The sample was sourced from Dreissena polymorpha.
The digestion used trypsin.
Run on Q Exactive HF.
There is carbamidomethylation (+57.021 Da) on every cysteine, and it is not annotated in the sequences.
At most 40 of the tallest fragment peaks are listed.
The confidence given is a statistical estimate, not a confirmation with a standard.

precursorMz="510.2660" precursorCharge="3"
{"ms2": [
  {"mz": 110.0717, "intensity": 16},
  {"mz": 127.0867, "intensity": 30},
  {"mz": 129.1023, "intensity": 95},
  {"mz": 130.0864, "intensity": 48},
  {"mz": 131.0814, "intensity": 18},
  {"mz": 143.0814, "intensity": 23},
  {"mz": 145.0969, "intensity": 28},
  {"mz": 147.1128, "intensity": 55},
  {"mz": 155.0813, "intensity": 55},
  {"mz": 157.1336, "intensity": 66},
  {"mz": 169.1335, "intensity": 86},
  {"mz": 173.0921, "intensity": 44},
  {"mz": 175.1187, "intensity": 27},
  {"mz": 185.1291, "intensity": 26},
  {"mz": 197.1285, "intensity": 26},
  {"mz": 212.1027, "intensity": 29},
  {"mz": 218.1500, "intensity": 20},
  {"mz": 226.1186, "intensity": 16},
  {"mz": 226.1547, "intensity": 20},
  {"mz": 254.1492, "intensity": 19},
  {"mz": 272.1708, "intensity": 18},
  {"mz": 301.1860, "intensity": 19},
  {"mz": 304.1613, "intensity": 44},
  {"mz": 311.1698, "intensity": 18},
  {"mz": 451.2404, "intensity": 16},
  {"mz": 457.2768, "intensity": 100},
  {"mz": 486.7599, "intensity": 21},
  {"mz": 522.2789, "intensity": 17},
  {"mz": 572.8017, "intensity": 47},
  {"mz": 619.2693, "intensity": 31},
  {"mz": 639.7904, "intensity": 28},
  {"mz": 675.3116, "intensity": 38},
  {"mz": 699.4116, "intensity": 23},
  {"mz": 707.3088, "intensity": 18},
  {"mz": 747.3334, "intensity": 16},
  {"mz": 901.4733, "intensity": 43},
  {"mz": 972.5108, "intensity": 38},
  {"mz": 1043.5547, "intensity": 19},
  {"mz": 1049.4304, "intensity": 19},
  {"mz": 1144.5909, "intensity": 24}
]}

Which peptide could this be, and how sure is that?
MGPVTAASDNKPNVK, high, 99%

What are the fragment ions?
y1-18 129.1023; y1-17 130.0864; y1 147.1128; int. GPV 254.1492; int. PNV 311.1698; y8^2+ 451.2404; y4 457.2768; y9^2+ 486.7599; y10^2+ 522.2789; y11^2+ 572.8017; y6 699.4116; y8 901.4733; y9 972.5108; y10 1043.5547; y11 1144.5909

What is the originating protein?
Uncharacterized protein (DPMN_097179, A0A9D4LA33), residues 168 to 182.